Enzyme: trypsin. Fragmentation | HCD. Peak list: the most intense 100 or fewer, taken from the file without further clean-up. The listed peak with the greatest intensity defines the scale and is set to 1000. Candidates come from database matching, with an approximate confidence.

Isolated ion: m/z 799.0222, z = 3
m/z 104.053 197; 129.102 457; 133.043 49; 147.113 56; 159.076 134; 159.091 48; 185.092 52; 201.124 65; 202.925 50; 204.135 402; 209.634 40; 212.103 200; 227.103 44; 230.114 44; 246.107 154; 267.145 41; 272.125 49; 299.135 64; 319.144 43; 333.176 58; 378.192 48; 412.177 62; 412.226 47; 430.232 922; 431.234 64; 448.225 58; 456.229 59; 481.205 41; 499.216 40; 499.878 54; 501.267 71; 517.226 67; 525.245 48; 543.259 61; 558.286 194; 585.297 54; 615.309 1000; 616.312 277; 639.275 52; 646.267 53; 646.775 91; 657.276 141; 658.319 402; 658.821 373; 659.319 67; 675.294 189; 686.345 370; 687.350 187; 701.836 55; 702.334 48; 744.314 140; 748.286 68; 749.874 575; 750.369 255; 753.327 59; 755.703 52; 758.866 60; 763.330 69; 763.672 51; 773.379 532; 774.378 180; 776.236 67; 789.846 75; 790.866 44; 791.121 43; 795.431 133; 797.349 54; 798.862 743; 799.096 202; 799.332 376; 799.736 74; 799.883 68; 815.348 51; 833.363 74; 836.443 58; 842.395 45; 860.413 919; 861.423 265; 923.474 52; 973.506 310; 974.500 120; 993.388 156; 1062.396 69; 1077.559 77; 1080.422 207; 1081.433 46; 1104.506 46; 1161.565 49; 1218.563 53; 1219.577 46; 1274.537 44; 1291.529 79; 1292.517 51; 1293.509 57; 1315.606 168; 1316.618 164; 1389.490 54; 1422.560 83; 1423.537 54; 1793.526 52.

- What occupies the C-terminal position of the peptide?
  K = lysine.

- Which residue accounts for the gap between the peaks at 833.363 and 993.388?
  The residue matching the gap of 160.025 is cysteine (C) with carbamidomethylation, residue mass 160.031.

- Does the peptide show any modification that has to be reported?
  Yes, it is modified: carbamidomethylation on C11.

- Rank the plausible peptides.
  TGSPSSSASAC[Carbamidomethyl]SPGGMLSSAGGAPEGK
Confidence in the match: high, 99%
Other possibilities: n/a

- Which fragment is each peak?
  y7 = 615.309, y4 = 430.232, y10 = 860.413, y9 = 773.379, y1-H2O = 129.102, y2 = 204.135, y15++ = 658.319, y15++ 13C = 658.821, y8 = 686.345, y11 = 973.506, y7 13C = 616.312, y10 13C = 861.423, b12 = 1080.422, internal PGG = 212.103, Imm-M = 104.053, y6 = 558.286, b8 = 675.294, y8 13C = 687.350, y9 13C = 774.378, b11 = 993.388, b3 = 246.107, b8-H2O = 657.276, b9-H2O = 744.314, b2 = 159.076, b16 = 1422.560, b15 = 1291.529, b10 = 833.363, y5 = 501.267, y15++ 13C2 = 659.319, b6 = 517.226, internal LS = 201.124, y4 13C = 431.234, internal SPGG = 299.135, b5-H2O = 412.177, internal PGGMLS = 543.259, internal PGGML = 456.229, y3 = 333.176, y1 = 147.113, y16++ = 701.836, y14 = 1218.563, internal SP = 185.092, b10-H2O = 815.348, y13 = 1161.565, Imm-C(cam) = 133.043, internal SPS = 272.125, y9-H2O++ = 378.192, y16++ 13C = 702.334, y4-H2O = 412.226, b12 13C = 1081.433, y14 13C = 1219.577, y10-H2O = 842.395, internal PE = 227.103, internal ASA = 230.114, b6-H2O = 499.216

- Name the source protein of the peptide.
  Zinc finger protein 503 (ZNF503, Q96F45), residues 226 to 252.

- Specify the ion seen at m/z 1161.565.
  The ion at m/z 1161.565 is y13, corresponding to the last 13 residues (GMLSSAGGAPEGK), charge 1+.